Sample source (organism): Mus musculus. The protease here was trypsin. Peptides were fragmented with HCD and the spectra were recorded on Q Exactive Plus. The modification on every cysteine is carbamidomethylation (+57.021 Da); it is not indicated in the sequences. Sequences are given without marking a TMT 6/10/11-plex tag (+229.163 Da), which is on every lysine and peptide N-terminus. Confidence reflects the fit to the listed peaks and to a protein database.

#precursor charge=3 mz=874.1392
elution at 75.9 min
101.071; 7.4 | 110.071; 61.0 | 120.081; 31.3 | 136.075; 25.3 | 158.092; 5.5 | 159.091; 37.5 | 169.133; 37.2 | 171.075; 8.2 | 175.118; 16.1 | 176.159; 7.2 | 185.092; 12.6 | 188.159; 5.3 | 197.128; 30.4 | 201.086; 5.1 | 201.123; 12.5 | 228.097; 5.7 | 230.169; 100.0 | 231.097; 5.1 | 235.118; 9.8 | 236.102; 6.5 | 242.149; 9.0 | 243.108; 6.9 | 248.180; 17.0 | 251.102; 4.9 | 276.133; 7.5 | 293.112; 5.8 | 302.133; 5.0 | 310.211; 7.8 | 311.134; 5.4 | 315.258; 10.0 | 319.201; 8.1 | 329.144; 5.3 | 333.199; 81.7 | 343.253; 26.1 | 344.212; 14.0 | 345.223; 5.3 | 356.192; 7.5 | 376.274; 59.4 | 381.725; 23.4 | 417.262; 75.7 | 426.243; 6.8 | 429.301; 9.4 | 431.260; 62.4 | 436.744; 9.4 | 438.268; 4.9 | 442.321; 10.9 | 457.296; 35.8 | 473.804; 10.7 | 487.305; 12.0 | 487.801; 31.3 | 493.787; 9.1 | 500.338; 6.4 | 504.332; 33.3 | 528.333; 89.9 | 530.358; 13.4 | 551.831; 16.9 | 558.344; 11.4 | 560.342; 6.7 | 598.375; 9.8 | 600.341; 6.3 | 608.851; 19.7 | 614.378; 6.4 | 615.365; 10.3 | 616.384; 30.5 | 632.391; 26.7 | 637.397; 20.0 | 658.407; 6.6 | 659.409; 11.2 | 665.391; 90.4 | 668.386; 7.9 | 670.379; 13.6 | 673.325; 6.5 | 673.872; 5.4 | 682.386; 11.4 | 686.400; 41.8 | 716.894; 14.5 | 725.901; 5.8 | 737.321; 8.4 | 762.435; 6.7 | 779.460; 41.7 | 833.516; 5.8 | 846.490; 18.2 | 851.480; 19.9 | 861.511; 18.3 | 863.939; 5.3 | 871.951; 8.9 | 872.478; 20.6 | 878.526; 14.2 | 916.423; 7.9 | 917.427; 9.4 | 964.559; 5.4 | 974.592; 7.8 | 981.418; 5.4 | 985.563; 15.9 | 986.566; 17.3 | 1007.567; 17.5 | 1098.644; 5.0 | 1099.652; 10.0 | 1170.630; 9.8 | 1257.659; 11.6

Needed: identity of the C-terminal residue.
Lysine [K].

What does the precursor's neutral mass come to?
2619.396 Da; that is (m/z − 1.00728) times 3.

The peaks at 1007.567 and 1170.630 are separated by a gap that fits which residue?
That is a gap of 163.063, so it matches tyrosine (Y) (residue mass 163.063).

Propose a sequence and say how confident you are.
#1 NLAHPVIQNFSYEVFQQK (90%)

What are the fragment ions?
[(101.071, "imm. Q"), (110.071, "imm. H"), (120.081, "imm. F"), (136.075, "imm. Y"), (169.133, "int. PV-CO"), (197.128, "int. PV"), (230.169, "cleaved tag"), (235.118, "int. HP"), (242.149, "int. IQ"), (243.108, "int. QN"), (251.102, "int. SY"), (276.133, "int. FQ"), (293.112, "int. YE"), (310.211, "int. PVI"), (333.199, "b(4)²⁺"), (344.212, "b(1)"), (356.192, "int. IQN"), (376.274, "y(1)"), (381.725, "b(5)²⁺"), (429.301, "a(2)"), (431.260, "b(6)²⁺"), (438.268, "int. PVIQ"), (457.296, "b(2)"), (487.305, "y(2)-NH3"), (487.801, "b(7)²⁺"), (500.338, "a(3)"), (504.332, "y(2)"), (528.333, "b(3)"), (551.831, "b(8)²⁺"), (600.341, "b(9)-NH3²⁺"), (608.851, "b(9)²⁺"), (614.378, "y(3)-H2O"), (615.365, "y(3)-NH3"), (632.391, "y(3)"), (637.397, "a(4)"), (665.391, "b(4)"), (673.872, "b(10)-NH3²⁺"), (682.386, "b(10)²⁺"), (716.894, "b(11)-H2O²⁺"), (725.901, "b(11)²⁺"), (779.460, "y(4)"), (833.516, "a(6)"), (861.511, "b(6)"), (871.951, "b(13)²⁺"), (878.526, "y(5)"), (974.592, "b(7)"), (1007.567, "y(6)"), (1170.630, "y(7)"), (1257.659, "y(8)")]

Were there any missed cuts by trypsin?
Missed cleavages: none.

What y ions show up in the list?
y1, y2, y3, y4, y5, y6, y7 and y8.